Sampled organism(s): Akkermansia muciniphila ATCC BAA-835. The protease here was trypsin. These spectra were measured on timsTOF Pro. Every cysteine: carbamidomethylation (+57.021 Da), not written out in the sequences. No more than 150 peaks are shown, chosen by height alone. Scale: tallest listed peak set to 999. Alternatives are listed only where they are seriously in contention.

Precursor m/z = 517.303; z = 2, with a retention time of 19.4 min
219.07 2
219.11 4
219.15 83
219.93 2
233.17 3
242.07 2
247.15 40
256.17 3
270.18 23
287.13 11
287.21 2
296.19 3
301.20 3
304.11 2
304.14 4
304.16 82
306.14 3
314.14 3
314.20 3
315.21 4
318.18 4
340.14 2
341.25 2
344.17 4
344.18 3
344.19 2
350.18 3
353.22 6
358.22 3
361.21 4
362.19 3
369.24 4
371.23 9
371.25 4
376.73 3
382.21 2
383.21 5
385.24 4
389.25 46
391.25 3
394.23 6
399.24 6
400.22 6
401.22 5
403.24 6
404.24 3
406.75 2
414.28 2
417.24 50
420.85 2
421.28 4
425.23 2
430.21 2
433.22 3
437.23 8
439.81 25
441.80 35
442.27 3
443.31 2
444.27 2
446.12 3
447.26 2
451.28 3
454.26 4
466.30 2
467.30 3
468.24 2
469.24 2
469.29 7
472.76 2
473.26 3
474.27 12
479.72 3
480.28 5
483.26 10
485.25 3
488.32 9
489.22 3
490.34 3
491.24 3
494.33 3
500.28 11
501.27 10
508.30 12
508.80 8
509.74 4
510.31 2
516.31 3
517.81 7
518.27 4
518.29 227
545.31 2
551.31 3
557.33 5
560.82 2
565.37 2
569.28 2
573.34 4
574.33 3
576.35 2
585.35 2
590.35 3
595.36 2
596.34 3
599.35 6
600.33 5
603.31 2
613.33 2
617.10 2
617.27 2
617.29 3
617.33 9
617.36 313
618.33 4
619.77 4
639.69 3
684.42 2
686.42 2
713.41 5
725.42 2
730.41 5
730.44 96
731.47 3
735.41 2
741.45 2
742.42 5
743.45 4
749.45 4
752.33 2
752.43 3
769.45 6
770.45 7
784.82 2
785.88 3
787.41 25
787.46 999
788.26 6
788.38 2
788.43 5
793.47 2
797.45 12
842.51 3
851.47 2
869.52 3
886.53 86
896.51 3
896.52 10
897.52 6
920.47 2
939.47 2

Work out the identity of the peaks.
787.46 = y7; 394.23 = y7++; 886.53 = y8 +V; 247.15 = b2 +FV; 304.16 = b3 +G; 417.24 = b4 +L; 617.36 = b6 +VT; 730.44 = b7 +L; 287.13 = y2-NH3; 400.22 = y3-NH3; 500.28 = y4-H2O; 501.27 = y4-NH3; 600.33 = y5-NH3; 713.41 = y6-NH3; 769.45 = y7-H2O; 385.24 = y7-H2O++; 869.52 = y8-NH3; 399.24 = b4-H2O; 599.35 = b6-H2O; 219.15 = a2; 389.25 = a4; 508.30 = precursor-H2O++; 508.80 = precursor-NH3++; 270.18 = int. VGL; 296.19 = int. LVT-H2O; 314.20 = int. LVT; 369.24 = int. VGLV; 371.23 = int. GLVT

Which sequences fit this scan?
* FVGLVTLER	confident, 99%